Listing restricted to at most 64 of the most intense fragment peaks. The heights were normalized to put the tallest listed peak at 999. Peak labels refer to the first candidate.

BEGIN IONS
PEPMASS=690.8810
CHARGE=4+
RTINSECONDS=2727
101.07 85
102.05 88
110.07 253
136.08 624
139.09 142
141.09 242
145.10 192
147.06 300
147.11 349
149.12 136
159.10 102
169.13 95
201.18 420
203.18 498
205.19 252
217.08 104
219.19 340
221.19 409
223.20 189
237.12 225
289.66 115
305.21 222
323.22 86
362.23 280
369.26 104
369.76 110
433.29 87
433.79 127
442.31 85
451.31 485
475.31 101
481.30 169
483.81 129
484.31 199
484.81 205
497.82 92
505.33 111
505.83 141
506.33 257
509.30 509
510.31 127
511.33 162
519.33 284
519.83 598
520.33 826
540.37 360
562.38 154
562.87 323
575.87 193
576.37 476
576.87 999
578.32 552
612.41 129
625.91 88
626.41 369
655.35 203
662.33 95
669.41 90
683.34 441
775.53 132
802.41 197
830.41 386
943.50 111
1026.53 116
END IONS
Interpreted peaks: 451.31 (y1) | 442.31 (y2 2+) | 540.37 (y4 2+) | 669.41 (y6 2+) | 362.23 (b1) | 509.30 (b2) | 683.34 (b3) | 830.41 (b4) | 943.50 (b5) | 1026.53 (b6-H2O) | 481.30 (a2) | 655.35 (a3) | 802.41 (a4) | 102.05 (E immonium) | 136.08 (Y immonium) | 305.21 (tag ion)
Putative peptide: [+304.2054]-GFC[+71.0371]FITYTDEEPVK[+304.2054]K[+304.2054] (90%)
PTMs: an iTRAQ 8-plex tag on the N-terminus, propionamide on C3, an iTRAQ 8-plex tag on K14 and an iTRAQ 8-plex tag on K15
Elemental formula: C106[13C]21H198N27[15N]3O35S
Precursor mass error: -0.8 ppm
Backbone bonds with an ion: 9 of 14
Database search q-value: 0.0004
Source protein: Heterogeneous nuclear ribonucleoprotein D-like (HNRNPDL, A0A452E357)
Neutral mass: 2759.495 Da
Residues the ladder does not order: T6-D9, P12-V13

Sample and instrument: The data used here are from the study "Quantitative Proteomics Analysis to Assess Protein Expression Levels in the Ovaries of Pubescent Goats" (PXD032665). In terms of species, the sample is from Capra hircus. Sample details: strain: Anhui white goat; material: ovary; itraq mix: prepubertal and pubertal ovaries. Protease used: trypsin. Measured on Q Exactive HF.